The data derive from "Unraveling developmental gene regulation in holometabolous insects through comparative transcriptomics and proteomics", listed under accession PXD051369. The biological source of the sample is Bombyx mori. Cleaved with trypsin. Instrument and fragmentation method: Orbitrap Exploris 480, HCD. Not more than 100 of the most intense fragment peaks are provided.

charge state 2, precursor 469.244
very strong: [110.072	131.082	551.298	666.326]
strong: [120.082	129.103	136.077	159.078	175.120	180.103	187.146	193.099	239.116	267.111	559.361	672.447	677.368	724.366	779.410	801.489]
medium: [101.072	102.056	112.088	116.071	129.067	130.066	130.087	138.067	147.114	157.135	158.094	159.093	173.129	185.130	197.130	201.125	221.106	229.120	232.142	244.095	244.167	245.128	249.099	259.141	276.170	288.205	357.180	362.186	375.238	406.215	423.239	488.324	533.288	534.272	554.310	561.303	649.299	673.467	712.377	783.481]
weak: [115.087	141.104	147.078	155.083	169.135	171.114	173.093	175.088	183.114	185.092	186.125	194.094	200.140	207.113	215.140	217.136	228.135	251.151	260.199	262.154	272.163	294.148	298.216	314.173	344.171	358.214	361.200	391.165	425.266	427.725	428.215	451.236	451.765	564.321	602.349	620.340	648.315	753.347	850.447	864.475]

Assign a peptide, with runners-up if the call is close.
SAIDQFTR - 0.99

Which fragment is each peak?
101.072 (Imm-Q); 112.088 (Imm-R-NH3); 120.082 (Imm-F); 131.082 (a2); 158.094 (y1-NH3); 159.078 (b2); 175.120 (y1); 244.167 (a3); 259.141 (y2-NH3); 272.163 (b3); 276.170 (y2); 357.180 (int(IDQ)); 391.165 (int(DQF)); 406.215 (y3-NH3); 423.239 (y3); 428.215 (int(AIDQ)); 533.288 (y4-H2O); 534.272 (y4-NH3); 551.298 (y4); 648.315 (y5-H2O); 649.299 (y5-NH3); 666.326 (y5); 779.410 (y6); 850.447 (y7)

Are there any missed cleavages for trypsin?
Zero missed sites.

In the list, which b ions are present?
b2 and b3.